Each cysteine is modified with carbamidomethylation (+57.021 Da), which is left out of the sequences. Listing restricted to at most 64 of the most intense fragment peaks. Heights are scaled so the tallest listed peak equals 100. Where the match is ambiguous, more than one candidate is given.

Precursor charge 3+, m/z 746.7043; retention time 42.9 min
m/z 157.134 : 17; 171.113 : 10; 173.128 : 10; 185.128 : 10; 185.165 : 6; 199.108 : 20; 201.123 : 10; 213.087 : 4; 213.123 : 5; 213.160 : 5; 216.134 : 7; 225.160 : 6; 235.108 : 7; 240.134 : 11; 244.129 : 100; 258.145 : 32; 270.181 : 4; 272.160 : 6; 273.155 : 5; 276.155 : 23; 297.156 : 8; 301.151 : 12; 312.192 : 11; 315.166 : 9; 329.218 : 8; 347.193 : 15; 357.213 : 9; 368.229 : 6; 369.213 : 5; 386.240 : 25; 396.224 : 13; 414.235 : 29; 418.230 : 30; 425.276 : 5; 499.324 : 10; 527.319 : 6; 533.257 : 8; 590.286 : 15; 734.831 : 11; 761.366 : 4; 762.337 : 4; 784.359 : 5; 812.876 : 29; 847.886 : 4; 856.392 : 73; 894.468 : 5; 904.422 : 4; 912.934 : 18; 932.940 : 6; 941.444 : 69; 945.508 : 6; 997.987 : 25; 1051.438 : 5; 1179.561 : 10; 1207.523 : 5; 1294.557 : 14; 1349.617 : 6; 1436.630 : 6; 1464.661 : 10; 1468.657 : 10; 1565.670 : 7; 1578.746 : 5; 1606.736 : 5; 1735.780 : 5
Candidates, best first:
#1 SGVLGISGVSSDFRDVQ(+0.98)DAAEK (confidence 0.95)
Modifications: deamidation on Q17 | Chemical formula: C94H152N26O37 | Error: +4.4 ppm | Explained intensity: 75% | Bonds covered: 13 of 21 | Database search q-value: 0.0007 | Source protein: Acetate kinase (ackA, O52594)
Fragment matches: 244.13 [b3], 856.39 [y16²⁺], 941.44 [y18²⁺], 258.15 [y2-H2O], 418.23 [y4], 414.24 [b5], 812.88 [y15²⁺], 386.24 [a5], 997.99 [y19²⁺], 276.16 [y2], 912.93 [y17²⁺], 590.29 [y10²⁺], 347.19 [y3], 396.22 [b5-H2O], 734.83 [y13²⁺], 499.32 [a6], 201.12 [IS internal], 1179.56 [y10], 1468.66 [y13], 171.11 [LG internal], 173.13 [IS-CO internal], 357.21 [b4], 315.17 [GISG internal], 329.22 [a4], 533.26 [y5], 216.13 [a3], 527.32 [b6], 932.94 [y18-NH3²⁺], 185.17 [VL-CO internal], 1606.74 [y15-H2O], 784.36 [y14²⁺], 213.16 [VL internal], 270.18 [GVL internal], 847.89 [y16-NH3²⁺], 761.37 [y7], 904.42 [y17-NH3²⁺]

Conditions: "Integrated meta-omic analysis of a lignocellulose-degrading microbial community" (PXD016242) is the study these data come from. Sample details: organism: SEM1b microbial consortium (Ruminiclostridium thermocellum, Coprothermobacter proteolyticus, Methanothermobacter thermautotrophicus and others); material: cells from culture; medium: spruce cellulose medium; time: 23 h. Peptides were generated by digestion with trypsin. Data were collected with HCD fragmentation on Q Exactive.